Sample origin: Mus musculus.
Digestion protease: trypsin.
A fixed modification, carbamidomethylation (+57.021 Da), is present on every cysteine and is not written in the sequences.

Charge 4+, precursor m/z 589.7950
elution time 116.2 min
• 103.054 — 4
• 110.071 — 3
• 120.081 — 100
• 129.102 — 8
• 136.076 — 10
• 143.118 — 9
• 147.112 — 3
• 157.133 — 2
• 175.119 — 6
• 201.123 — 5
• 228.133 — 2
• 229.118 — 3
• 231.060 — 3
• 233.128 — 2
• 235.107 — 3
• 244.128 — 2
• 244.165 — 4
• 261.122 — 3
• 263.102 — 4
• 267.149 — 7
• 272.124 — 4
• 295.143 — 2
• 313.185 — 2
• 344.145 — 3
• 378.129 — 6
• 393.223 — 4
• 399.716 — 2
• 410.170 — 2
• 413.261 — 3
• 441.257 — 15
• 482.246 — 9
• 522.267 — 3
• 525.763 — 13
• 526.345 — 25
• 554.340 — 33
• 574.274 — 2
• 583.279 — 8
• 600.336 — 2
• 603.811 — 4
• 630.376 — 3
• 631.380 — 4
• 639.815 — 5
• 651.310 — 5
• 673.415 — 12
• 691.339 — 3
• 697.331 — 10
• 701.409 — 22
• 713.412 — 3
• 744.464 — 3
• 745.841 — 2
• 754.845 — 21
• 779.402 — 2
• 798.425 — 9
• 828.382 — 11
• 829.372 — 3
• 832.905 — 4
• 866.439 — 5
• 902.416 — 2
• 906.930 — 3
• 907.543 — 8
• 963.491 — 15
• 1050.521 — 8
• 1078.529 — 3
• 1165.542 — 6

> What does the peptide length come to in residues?
The peptide is 21 residues long.

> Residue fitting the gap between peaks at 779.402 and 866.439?
A residue mass of 87.032, that of serine (S), matches the observed gap of 87.037.

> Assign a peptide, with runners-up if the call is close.
RGIGGIFFDDLDSPSKEEAFR, confident

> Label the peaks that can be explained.
* 120.081 = imm F
* 554.340 = b6
* 526.345 = a6
* 701.409 = b7
* 754.845 = y13++
* 441.257 = b5
* 525.763 = y9++
* 673.415 = a7
* 828.382 = y14++
* 482.246 = y8++
* 583.279 = y10++
* 1050.521 = y9
* 267.149 = internal-FF-CO
* 378.129 = internal-FDD
* 1165.542 = y10
* 175.119 = y1
* 651.310 = y5
* 201.123 = internal-DL-CO
* 866.439 = y7
* 639.815 = y11++
* 272.124 = internal-SPS
* 393.223 = y3
* 263.102 = internal-FD
* 229.118 = internal-DL
* 522.267 = y4
* 344.145 = internal-DDL
* 231.060 = internal-DD
* 1078.529 = b10
* 235.107 = internal-FD-CO
* 413.261 = a5
* 745.841 = y13-H2O++
* 779.402 = y6
* 574.274 = y10-H2O++
* 228.133 = internal-GIG
* 313.185 = internal-PSK
* 410.170 = internal-FFD
* 295.143 = internal-FF

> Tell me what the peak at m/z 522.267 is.
The m/z 522.267 peak is y4, meaning the last 4 residues (EAFR), charge 1+.